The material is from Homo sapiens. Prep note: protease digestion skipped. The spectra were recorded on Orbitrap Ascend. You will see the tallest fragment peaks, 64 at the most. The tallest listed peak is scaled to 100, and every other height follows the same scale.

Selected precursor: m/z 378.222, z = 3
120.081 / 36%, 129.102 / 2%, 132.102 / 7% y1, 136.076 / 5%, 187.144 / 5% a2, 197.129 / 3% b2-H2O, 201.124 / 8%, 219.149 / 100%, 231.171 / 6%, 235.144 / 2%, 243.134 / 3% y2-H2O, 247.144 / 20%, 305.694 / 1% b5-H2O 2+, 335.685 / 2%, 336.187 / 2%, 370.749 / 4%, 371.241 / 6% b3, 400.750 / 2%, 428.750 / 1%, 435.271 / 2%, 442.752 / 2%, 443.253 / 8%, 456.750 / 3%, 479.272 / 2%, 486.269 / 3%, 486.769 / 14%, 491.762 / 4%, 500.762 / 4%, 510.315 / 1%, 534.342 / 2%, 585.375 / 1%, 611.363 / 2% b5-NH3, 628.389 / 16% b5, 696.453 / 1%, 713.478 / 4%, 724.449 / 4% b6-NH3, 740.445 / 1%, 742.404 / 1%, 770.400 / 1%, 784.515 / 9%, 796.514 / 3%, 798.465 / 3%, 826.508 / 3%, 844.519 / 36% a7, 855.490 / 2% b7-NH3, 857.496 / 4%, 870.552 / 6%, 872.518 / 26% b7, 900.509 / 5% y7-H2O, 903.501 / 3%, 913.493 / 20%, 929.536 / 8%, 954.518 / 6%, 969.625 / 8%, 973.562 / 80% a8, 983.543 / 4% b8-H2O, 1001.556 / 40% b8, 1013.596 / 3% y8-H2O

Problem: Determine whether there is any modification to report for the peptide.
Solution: No, none.

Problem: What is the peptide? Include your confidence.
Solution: TIRTRLMEL
Conf.: 0.99
Alternatives: n/a

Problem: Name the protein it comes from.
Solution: Spectrin alpha chain, non-erythrocytic 1 (SPTAN1, Q13813), residues 119 to 127.

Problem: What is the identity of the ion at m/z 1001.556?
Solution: The signal at m/z 1001.556 corresponds to b8, namely the first 8 residues (TIRTRLME), charge 1+.

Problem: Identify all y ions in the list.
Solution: y1.

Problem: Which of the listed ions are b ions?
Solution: b3, b5, b7 and b8.